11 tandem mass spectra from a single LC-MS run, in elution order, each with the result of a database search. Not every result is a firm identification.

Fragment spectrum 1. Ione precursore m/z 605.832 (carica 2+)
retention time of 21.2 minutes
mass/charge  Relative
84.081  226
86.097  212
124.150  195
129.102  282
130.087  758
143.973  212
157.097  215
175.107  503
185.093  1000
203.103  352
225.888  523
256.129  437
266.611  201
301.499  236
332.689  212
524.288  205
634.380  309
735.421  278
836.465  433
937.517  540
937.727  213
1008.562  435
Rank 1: TTATTTTVSTVK (90%)
Backbone bonds with an ion: 5 of 11
Peak labels:
84.081,imm. K-NH3
129.102,y1-H2O
130.087,y1-NH3
175.107,a2
185.093,b2-H2O
203.103,b2
256.129,b3-H2O
634.380,y6
735.421,y7
836.465,y8
937.517,y9
1008.562,y10

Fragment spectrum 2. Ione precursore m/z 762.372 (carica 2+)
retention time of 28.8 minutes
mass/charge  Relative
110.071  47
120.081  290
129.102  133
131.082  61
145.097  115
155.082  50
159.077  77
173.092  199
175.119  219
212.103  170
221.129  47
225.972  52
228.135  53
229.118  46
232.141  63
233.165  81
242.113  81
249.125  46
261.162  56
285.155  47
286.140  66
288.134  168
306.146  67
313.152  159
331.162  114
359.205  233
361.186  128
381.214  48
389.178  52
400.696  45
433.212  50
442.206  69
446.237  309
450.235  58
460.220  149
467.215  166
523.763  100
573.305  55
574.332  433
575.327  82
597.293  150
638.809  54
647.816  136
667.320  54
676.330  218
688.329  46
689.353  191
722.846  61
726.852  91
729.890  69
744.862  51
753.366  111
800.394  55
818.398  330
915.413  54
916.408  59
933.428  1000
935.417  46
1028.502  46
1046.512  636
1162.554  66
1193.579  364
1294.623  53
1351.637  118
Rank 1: ATGTFLN[Deamidated]EDKSPSR (99%)
Backbone bonds with an ion: 12 of 13
Peak labels:
120.081,imm. F
131.082,int. TG-CO
145.097,a2
155.082,b2-H2O
159.077,int. TG
173.092,b2
175.119,y1
212.103,b3-H2O
221.129,int. TF-CO
229.118,int. LN[Deamidated]
233.165,int. FL-CO
249.125,int. TF
261.162,int. FL
288.134,int. GTF-H2O
306.146,int. GTF
313.152,b4-H2O
331.162,b4
359.205,y3
400.696,y7-H2O^2
446.237,y4
460.220,b5-H2O
467.215,y8^2
523.763,y9^2
573.305,b6-H2O
574.332,y5
597.293,y10^2
638.809,y11-H2O^2
647.816,y11^2
667.320,y12-H2O^2
676.330,y12^2
688.329,b7-H2O
689.353,y6
726.852,y13^2
753.366,precursor-H2O^2
800.394,y7-H2O
818.398,y7
915.413,y8-H2O
916.408,y8-NH3
933.428,y8
1028.502,y9-H2O
1046.512,y9
1193.579,y10
1294.623,y11
1351.637,y12

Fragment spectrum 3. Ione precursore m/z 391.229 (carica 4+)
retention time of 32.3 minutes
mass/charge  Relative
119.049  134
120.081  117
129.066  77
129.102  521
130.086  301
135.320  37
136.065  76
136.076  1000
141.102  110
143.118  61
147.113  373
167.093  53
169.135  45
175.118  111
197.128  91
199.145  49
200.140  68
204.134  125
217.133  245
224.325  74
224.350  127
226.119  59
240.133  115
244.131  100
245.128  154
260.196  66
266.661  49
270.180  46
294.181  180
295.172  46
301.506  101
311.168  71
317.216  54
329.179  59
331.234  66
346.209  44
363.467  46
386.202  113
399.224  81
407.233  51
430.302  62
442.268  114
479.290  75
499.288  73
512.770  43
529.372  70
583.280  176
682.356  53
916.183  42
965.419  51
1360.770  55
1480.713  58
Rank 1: AKEIYGADK[Carbamidomethyl]VVALK (45%) / [Carbamidomethyl]-AKEIYGADKVVALK (10%) / AKEIYGAD[Carbamidomethyl]KVVALK (10%) / something else (35%)
The fragments leave the site open.
Peak labels for the first candidate:
129.102,y1-H2O
130.086,y1-NH3
136.076,imm. Y
147.113,y1
200.140,b2
260.196,y2
270.180,int. VVA
311.168,b3-H2O
329.179,b3
331.234,y3
430.302,y4
442.268,b4
479.290,y9^2
499.288,int. DK[Carbamidomethyl]VV
529.372,y5

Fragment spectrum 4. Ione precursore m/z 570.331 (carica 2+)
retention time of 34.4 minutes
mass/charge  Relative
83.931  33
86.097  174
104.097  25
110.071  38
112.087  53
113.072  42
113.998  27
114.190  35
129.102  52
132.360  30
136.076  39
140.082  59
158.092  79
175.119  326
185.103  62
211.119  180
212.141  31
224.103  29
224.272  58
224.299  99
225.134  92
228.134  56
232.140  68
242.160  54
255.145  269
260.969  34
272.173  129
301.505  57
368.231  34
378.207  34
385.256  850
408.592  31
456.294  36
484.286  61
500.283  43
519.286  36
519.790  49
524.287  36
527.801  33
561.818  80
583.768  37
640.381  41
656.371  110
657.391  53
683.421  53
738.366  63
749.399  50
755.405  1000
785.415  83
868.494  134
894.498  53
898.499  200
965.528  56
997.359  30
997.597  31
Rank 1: AR[Methyl]LEGVDLPR (85%) / something else (15%)
Backbone bonds with an ion: 7 of 9
Peak labels:
86.097,imm. L/I
112.087,imm. R-NH3
158.092,y1-NH3
175.119,y1
225.134,b2-NH3
242.160,b2
255.145,y2-NH3
272.173,y2
368.231,y3-NH3
378.207,b7^2
385.256,y3
456.294,a4
484.286,b4
500.283,y4
524.287,b5-NH3
561.818,precursor-NH3^2
640.381,b6
656.371,y6
738.366,b7-NH3
755.405,b7
785.415,y7
868.494,b8
898.499,y8
965.528,b9

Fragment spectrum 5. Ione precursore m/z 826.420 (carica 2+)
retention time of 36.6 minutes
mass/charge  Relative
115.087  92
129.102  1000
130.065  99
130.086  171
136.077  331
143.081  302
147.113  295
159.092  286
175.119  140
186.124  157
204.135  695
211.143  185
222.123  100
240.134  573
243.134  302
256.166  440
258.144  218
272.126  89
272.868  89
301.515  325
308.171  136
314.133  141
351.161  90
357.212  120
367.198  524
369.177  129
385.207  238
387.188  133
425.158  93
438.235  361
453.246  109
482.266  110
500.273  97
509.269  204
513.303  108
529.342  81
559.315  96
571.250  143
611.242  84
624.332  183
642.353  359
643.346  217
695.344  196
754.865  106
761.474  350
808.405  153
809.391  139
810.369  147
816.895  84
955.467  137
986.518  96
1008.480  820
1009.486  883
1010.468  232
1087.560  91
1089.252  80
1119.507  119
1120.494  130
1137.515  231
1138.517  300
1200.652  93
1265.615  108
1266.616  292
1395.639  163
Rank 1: AALEKEPTDWAAYGK at M+2 (99%)
Backbone bonds with an ion: 12 of 14
Peak labels:
115.087,a2
129.102,y1-H2O
130.086,y1-NH3
136.077,imm. Y
143.081,b2
147.113,y1
159.092,imm. W
186.124,y2-H2O
204.135,y2
240.134,int. EK-H2O
243.134,int. LE
256.166,b3
258.144,int. EK
314.133,int. PTD
357.212,a4
367.198,y3
369.177,int. EKE-H2O
385.207,b4
387.188,int. EKE
438.235,y4
500.273,int. LEKE
509.269,y5
513.303,b5
571.250,int. PTDWA
624.332,b6-H2O
642.353,b6
695.344,y6
810.369,y7
816.895,precursor-NH3^2
955.467,b9
1008.480,y9
1009.486,y9 13C
1119.507,y10-H2O
1120.494,y10-NH3
1137.515,y10
1138.517,y10 13C
1265.615,y11
1266.616,b12-NH3

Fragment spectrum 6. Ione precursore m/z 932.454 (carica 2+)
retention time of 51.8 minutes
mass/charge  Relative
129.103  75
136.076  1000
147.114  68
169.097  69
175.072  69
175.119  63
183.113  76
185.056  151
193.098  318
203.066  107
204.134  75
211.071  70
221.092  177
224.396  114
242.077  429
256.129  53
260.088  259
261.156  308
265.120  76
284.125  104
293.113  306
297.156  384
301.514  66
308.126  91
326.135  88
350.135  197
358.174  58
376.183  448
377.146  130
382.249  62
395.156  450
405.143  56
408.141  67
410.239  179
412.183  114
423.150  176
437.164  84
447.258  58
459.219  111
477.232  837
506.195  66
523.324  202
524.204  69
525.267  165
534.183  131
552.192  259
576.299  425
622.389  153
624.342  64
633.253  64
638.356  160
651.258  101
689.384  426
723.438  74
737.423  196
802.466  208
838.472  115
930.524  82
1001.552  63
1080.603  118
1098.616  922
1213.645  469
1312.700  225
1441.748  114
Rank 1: DSGYEVDPAQILVTN[Deamidated]GGK (99%)
Backbone bonds with an ion: 16 of 17
Peak labels:
129.103,y1-H2O
136.076,imm. Y
147.114,y1
169.097,int. PA
175.072,a2
185.056,b2-H2O
193.098,int. GY-CO
203.066,b2
204.134,y2
221.092,int. GY
242.077,b3-H2O
260.088,b3
261.156,y3
265.120,int. YE-CO
284.125,int. DPA
293.113,int. YE
297.156,int. PAQ
308.126,int. SGY
350.135,int. GYE
358.174,y4-H2O
376.183,y4
395.156,a4
405.143,b4-H2O
410.239,int. PAQI
412.183,int. DPAQ
423.150,b4
437.164,int. SGYE
459.219,y5-H2O
477.232,y5
523.324,int. PAQIL
534.183,b5-H2O
552.192,b5
576.299,y6
622.389,int. PAQILV
633.253,b6-H2O
651.258,b6
689.384,y7
802.466,y8
930.524,y9
1001.552,y10
1080.603,y11-H2O
1098.616,y11
1213.645,y12
1312.700,y13
1441.748,y14

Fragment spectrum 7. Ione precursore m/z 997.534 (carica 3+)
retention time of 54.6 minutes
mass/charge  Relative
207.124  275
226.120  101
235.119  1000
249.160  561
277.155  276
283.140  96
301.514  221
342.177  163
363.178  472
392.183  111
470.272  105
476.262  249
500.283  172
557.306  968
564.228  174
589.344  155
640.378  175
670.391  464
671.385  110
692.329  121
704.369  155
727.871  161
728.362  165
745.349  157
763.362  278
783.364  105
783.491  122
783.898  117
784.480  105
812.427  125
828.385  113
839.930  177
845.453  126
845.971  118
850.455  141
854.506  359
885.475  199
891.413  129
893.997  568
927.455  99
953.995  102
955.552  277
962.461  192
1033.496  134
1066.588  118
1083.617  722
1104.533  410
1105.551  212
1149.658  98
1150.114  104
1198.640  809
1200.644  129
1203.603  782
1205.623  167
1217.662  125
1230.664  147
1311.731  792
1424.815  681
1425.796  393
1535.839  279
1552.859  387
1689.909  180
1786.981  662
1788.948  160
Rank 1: YLDGDKAGAAAAVPHQLIDQTALLGPVER at M+1 (99%)
Backbone bonds with an ion: 21 of 28
Peak labels:
207.124,int. PH-CO
235.119,int. PH
249.160,a2
277.155,b2
363.178,int. PHQ
392.183,b3
476.262,int. PHQL
500.283,y4
557.306,y5
564.228,b5
589.344,int. PHQLI
670.391,y6
692.329,b6
704.369,int. PHQLID
745.349,b7-H2O
763.362,b7
839.930,b17^2
854.506,y8
885.475,y16-NH3^2
891.413,b9
893.997,y16^2
953.995,b19^2
955.552,y9
962.461,b10
1033.496,b11
1066.588,y10-NH3
1083.617,y10
1104.533,b12
1198.640,y11
1203.603,b13
1311.731,y12
1424.815,y13
1535.839,y14-NH3
1552.859,y14
1689.909,y15
1786.981,y16

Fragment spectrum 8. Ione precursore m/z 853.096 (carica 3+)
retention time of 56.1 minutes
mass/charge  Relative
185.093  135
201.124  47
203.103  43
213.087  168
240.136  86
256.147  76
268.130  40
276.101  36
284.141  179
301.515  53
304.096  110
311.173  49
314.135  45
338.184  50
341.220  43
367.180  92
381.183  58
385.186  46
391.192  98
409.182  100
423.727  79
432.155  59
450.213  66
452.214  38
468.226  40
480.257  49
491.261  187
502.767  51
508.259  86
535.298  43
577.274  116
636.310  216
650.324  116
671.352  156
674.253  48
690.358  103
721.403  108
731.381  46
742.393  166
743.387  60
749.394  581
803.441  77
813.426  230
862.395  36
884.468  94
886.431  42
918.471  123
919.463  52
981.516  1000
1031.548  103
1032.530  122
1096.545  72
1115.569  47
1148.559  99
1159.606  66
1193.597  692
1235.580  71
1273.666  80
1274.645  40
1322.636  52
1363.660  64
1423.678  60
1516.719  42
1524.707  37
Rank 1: VDGHVGALPWTTEPDPAAAYAVYR at M+1 (99%)
Backbone bonds with an ion: 16 of 23
Peak labels:
185.093,int. PD-CO
203.103,int. TT
213.087,int. PD
240.136,int. PAA
284.141,int. PW
311.173,int. PAAA
338.184,y2
341.220,int. VGAL
367.180,int. PWT-H2O
385.186,int. PWT
409.182,b4
423.727,b9^2
452.214,int. PDPAA
480.257,a5
491.261,y9^2
508.259,b5
636.310,b7
671.352,y5
721.403,a8
731.381,b8-H2O
742.393,y6
749.394,b8
813.426,y7
884.468,y8
981.516,y9
1032.530,b10
1096.545,y10
1115.569,b11-H2O
1193.597,y11
1322.636,y12
1363.660,b13
1423.678,y13

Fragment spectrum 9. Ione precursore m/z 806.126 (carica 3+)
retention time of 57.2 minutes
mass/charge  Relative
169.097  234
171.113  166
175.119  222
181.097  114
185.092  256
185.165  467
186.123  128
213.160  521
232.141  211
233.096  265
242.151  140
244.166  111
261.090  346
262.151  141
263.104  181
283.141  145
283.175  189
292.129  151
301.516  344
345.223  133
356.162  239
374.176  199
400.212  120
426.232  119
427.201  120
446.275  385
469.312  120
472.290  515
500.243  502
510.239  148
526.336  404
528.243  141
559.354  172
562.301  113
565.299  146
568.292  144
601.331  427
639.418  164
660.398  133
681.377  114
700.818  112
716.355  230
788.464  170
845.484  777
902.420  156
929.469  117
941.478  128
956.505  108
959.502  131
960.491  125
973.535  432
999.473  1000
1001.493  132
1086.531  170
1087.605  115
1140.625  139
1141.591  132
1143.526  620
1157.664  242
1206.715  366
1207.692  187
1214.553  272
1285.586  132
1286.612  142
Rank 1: LVVSEGTLTGTTVALQGQTITLGR at M+1 (90%)
Backbone bonds with an ion: 11 of 23
Peak labels:
175.119,y1
185.165,a2
213.160,b2
232.141,y2
345.223,y3
446.275,y4
559.354,y5
660.398,y6
788.464,y7
845.484,y8
956.505,y9-NH3
973.535,y9
1140.625,y11-NH3
1141.591,b12-H2O
1157.664,y11

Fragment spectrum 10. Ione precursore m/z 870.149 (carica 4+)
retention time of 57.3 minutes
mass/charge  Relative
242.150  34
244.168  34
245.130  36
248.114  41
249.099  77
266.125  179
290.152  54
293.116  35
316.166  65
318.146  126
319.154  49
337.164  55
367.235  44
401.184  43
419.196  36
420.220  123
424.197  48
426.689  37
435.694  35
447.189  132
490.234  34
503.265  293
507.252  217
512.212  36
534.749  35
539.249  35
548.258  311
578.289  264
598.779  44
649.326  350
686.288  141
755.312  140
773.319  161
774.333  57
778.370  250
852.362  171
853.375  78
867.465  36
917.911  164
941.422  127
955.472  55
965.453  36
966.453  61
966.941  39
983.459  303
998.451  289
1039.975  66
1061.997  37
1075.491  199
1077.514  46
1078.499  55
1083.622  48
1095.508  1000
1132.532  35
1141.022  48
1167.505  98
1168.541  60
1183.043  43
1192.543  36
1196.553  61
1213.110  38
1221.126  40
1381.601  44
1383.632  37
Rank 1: HQASFDSPLPGWTSHADPFAMTPGYEAASGSTR at M+1 (99%)
Backbone bonds with an ion: 18 of 32
Peak labels:
245.130,int. PF
248.114,b2-H2O
249.099,b2-NH3
266.125,b2
293.116,int. YE
316.166,int. PFA
318.146,int. PGY
319.154,b3-H2O
337.164,b3
401.184,int. AMTP
419.196,int. TPGY
420.220,y4
424.197,b4
426.689,b8-H2O^2
435.694,b8^2
447.189,int. FDSP
507.252,y5
539.249,y11-H2O^2
548.258,y11^2
578.289,y6
598.779,y12^2
649.326,y7
686.288,b6
755.312,b7-H2O
773.319,b7
778.370,y8
852.362,b8-H2O
917.911,b17^2
965.453,b9-H2O
966.453,b9-H2O 13C
983.459,b9
998.451,y10
1039.975,b19^2
1075.491,b20^2
1095.508,y11
1141.022,b21^2
1196.553,y12
1381.601,y14-NH3

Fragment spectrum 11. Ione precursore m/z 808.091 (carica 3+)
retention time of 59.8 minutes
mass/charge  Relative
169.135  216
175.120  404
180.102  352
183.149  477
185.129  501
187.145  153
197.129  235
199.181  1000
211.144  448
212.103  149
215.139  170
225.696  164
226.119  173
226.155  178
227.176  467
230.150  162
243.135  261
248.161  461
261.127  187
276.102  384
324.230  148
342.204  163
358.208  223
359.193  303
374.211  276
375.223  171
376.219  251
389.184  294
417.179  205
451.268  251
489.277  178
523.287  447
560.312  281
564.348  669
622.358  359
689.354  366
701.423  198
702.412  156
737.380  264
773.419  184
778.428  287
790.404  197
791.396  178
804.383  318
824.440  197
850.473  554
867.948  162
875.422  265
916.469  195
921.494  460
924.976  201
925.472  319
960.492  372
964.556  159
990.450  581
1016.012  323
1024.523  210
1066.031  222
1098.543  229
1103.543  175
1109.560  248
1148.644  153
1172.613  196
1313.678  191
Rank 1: ILM[Oxidation]QANSEDRVNAILDVFQTK at M+1 (99%)
Backbone bonds with an ion: 14 of 20
Peak labels:
180.102,y3-NH3^2
199.181,a2
227.176,b2
230.150,y2-H2O
248.161,y2
342.204,int. ILD
358.208,y3-H2O
359.193,y3-NH3
374.211,b3
376.219,y3
389.184,int. LM[Oxidation]Q
523.287,y4
622.358,y5
702.412,y12^2
737.380,y6
824.440,y14^2
850.473,y7
867.948,y15^2
916.469,y16-NH3^2
924.976,y16^2
925.472,y16^2 13C
960.492,y17^2
1016.012,y18-NH3^2
1024.523,y18^2
1148.644,y10

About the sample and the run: The specimen is from Streptomyces peucetius subsp. caesius. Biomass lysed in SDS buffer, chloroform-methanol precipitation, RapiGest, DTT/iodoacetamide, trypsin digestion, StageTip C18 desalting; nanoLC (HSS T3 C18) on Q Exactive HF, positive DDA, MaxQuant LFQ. The digesting enzyme was trypsin. Instrument: Q Exactive HF (fragmentation by HCD).